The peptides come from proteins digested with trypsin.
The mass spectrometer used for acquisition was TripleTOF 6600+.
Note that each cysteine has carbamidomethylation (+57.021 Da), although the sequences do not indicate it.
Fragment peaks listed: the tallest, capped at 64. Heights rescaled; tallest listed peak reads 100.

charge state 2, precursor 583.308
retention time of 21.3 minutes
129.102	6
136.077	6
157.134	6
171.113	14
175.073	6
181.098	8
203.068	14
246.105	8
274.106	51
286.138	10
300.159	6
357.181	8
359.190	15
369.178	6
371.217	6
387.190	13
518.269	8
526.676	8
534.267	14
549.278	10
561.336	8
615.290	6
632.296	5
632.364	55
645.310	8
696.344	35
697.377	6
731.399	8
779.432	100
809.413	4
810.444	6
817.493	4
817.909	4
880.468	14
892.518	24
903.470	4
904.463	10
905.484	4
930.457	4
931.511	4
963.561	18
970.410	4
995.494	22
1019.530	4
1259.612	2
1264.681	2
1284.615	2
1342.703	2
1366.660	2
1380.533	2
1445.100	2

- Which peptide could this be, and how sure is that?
  AVDAIFQM[+15.9949]VR, fairly confident, 95%

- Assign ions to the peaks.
  549.28 y4 | 696.34 y5 | 880.47 y7 | 995.49 y8 | 171.11 b2 | 286.14 b3 | 357.18 b4